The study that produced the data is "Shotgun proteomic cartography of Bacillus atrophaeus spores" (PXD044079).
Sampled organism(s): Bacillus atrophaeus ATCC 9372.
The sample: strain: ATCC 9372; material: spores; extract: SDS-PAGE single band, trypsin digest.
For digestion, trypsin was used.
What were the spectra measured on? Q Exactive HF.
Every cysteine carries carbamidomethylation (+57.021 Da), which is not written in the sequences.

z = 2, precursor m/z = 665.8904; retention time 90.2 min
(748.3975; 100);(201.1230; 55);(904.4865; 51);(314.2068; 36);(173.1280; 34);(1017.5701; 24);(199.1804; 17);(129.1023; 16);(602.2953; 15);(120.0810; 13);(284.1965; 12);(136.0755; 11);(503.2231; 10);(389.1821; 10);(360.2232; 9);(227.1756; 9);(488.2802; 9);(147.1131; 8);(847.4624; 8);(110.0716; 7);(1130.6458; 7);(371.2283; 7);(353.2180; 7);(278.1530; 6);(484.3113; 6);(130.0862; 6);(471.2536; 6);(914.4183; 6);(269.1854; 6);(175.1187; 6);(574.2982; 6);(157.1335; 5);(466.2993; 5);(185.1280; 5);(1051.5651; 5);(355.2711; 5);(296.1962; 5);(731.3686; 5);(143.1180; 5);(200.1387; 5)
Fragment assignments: y1 = 147.11; y3 = 360.22; y4 = 488.28; y6 = 748.40; y7 = 847.46; y8 = 904.49; y9 = 1017.57; y10 = 1130.65; b2 = 201.12; b3 = 314.21; b5 = 484.31; y1-H2O = 129.10; y1-NH3 = 130.09; y4-NH3 = 471.25; y6-NH3 = 731.37; b3-H2O = 296.20; b5-H2O = 466.30; a2 = 173.13; int(II-CO) = 199.18; int(II) = 227.18; int(IIG) = 284.20; int(PYQ) = 389.18; int(PYQN) = 503.22; int(PYQNV) = 602.30; imm(Y) = 136.08
Interpretation: SIIIGVPYQNVK - very high
Precursor mass error: +0.5 ppm | Intensity explained: 84% | Species: Bacillus atrophaeus